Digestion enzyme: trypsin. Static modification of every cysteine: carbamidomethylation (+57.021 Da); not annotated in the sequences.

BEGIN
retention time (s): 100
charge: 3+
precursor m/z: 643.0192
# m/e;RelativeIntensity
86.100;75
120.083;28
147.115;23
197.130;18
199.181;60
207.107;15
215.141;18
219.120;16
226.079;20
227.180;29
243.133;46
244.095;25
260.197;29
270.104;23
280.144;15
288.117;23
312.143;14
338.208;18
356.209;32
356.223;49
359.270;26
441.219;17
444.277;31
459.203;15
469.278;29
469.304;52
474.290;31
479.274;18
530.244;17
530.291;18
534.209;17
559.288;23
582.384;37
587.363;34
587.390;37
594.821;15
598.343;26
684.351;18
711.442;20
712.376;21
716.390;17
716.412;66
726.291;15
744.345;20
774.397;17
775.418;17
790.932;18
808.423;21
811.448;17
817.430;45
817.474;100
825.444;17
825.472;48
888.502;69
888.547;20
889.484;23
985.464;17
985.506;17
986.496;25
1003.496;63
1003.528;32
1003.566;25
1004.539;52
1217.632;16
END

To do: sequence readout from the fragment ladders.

For the precursor at m/z 643.0192 in charge state 3+, the neutral mass is 1926.036 Da.

y ladder from the C-terminus, baseline water + proton = 19.018:
y1 147.115: +128.097 = K
y2 260.197: +113.082 = L/I
y3 359.270: +99.073 = V
y4 474.290: +115.020 = D
y6 716.412: +242.122 = maybe E + L/I, or K + N; order not shown
y7 817.474: +101.062 = T
y8 888.502: +71.028 = A
y9 1003.528: +115.026 = D
Gap from the last y ion to MH+: 923.52 = a gap (residues unknown)

In the b series, reading runs from the N-terminus and begins at a proton (1.007):
b2 227.180: +226.173 = maybe L/I + L/I
b3 356.223: +129.043 = E
b4 469.304: +113.081 = L/I
b5 582.384: +113.080 = L/I
b6 711.442: +129.058 = E
b7 825.472: +114.030 = N

Between the cleavages of b 825.472 and y 1003.528, by the precursor mass: 99.05 = V

That gives <226.173>ELLENVDAT<242.122>DVLK; these steps do not settle the rest. L stands for leucine or isoleucine, which have the same mass.

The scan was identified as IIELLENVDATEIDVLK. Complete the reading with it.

II weighs 226.168, for the gap of 226.173.
EI weighs 242.127, for the gap of 242.122.
The peptide's calculated mass is 1926.056 Da.

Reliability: confident
Identified fragments: y1 147.115; a2 199.181; b2 227.180; y2 260.197; int(DAT) 288.117; b3-H2O 338.208; b3 356.223; y3 359.270; b4 469.304; y4 474.290; b5 582.384; b6 711.442; y6 716.412; y7 817.474; b7 825.472; y8 888.502; y9-H2O 985.506; y9-NH3 986.496; y9 1003.528